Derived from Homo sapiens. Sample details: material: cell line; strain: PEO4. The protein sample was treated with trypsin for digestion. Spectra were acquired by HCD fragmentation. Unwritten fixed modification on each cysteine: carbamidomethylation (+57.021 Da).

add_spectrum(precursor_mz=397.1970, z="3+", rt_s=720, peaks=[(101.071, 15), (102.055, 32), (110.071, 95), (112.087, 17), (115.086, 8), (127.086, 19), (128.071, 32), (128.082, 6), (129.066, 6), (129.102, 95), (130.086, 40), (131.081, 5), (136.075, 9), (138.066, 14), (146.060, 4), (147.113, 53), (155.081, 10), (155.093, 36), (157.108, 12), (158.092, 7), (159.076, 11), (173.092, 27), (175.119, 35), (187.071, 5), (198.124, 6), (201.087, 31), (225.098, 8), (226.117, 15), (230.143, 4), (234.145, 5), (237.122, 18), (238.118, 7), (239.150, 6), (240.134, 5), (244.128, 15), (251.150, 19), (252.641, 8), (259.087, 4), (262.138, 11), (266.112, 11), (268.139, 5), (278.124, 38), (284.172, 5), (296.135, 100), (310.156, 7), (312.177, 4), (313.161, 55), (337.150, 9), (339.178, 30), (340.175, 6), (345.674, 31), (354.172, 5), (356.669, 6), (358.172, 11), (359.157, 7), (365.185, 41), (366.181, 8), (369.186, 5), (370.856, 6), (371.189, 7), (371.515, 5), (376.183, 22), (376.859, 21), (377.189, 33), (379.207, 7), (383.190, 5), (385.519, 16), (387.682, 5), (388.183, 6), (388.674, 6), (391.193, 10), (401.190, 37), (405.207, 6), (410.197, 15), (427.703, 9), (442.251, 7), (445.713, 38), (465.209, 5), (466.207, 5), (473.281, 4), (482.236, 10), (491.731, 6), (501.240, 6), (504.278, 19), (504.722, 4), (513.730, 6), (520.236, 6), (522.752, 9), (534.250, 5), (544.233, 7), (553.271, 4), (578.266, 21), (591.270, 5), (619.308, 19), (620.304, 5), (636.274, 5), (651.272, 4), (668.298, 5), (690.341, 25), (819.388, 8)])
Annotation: y(1) 147.113; y(2) 262.138; y(3) 376.183; y(4) 504.278; y(4)(2+) 252.641; y(5) 619.308; y(5)(2+) 310.156; y(6) 690.341; y(6)(2+) 345.674; y(7) 819.388; y(7)(2+) 410.197; y(8)(2+) 445.713; y(9)(3+) 340.175; y(1)-H2O 129.102; y(1)-NH3 130.086; y(2)-H2O 244.128; y(3)-H2O 358.172; y(3)-NH3 359.157; y(7)-H2O(2+) 401.190; b(3)-NH3 354.172; b(4)-H2O 482.236; b(5)-H2O 553.271; b(6)-H2O 668.298; b(9)-NH3(2+) 513.730; precursor-H2O(3+) 391.193; immonium Q 101.071; immonium E 102.055
Possible sequences: {"[Carbamyl]-QKAEADKNDK": 0.98}
Modifications: carbamylation on the N-terminus; Matched intensity: 35%; Precursor neutral mass: 1188.569 Da; Order not fixed by the main ion series: none